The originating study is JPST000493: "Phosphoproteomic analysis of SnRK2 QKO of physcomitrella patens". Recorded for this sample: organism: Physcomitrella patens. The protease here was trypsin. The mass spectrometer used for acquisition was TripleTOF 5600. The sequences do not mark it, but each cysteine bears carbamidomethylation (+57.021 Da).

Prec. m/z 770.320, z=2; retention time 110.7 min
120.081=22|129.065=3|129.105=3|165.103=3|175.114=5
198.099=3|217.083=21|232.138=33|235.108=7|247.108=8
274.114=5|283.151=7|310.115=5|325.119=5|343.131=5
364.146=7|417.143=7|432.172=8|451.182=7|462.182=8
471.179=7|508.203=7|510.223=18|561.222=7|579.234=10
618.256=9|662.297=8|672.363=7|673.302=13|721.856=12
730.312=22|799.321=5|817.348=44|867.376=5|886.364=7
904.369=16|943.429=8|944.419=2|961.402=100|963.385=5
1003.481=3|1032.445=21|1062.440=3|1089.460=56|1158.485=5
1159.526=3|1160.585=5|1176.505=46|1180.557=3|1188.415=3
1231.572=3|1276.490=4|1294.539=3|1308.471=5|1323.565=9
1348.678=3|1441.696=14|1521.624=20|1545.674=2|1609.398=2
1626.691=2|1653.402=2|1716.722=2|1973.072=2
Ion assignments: 232.138 -> y2, 510.223 -> y4, 673.302 -> y5, 730.312 -> y6, 817.348 -> y7, 904.369 -> y8, 961.402 -> y9, 1032.445 -> y10, 1089.460 -> y11, 1176.505 -> y12, 1323.565 -> y13, 662.297 -> y13++, 217.083 -> b2, 364.146 -> b3, 451.182 -> b4, 508.203 -> b5, 579.234 -> b6, 799.321 -> y7-H2O, 886.364 -> y8-H2O, 1158.485 -> y12-H2O, 561.222 -> b6-H2O, 618.256 -> b7-H2O, 129.065 -> int GA, 235.108 -> int FS, 120.081 -> imm(F)
Suggested sequence: TN(deam)FSGAGSSGYYDGR (0.98)
Chemical formula: C65H90N18O26
Monoisotopic mass: 1538.6274 Da
Share of listed intensity explained: 71%
Order taken from the database: T1-N2, Y12-D13, G14-R15